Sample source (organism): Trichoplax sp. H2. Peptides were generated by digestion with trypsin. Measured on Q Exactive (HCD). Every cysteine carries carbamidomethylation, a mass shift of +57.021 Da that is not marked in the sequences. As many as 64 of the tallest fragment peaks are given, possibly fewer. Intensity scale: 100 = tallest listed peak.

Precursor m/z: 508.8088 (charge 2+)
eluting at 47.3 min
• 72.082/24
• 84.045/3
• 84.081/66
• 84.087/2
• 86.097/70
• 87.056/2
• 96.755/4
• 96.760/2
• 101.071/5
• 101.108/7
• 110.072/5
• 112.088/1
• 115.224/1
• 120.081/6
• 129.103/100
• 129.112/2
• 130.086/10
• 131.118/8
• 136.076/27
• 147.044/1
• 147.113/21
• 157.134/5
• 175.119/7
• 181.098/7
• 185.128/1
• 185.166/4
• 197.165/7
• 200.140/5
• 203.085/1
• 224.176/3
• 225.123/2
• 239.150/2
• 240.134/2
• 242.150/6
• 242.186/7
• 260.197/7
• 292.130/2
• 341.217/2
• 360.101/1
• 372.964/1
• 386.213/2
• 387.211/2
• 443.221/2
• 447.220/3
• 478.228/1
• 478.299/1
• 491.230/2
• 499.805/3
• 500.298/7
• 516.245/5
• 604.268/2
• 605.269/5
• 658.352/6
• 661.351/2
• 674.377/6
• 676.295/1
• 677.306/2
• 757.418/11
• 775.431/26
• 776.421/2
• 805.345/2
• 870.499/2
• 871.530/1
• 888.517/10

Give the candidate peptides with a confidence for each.
KLTGSGNVIK
Certainty: high, 99%
Alternative assignments: n/a

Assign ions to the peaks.
147.113 (y1); 260.197 (y2); 674.377 (y7); 775.431 (y8); 888.517 (y9); 242.186 (b2); 658.352 (b7); 757.418 (b8); 870.499 (b9); 129.103 (y1-H2O); 130.086 (y1-NH3); 224.176 (b2-H2O); 101.108 (a1); 499.805 (p-H2O++); 500.298 (p-NH3++); 72.082 (immonium V); 84.081 (immonium K-NH3); 86.097 (immonium L/I); 87.056 (immonium N)

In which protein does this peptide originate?
Calx-beta domain-containing protein (TRIADDRAFT_32198, B3SAK9, Trichoplax adhaerens), residues 386 to 395.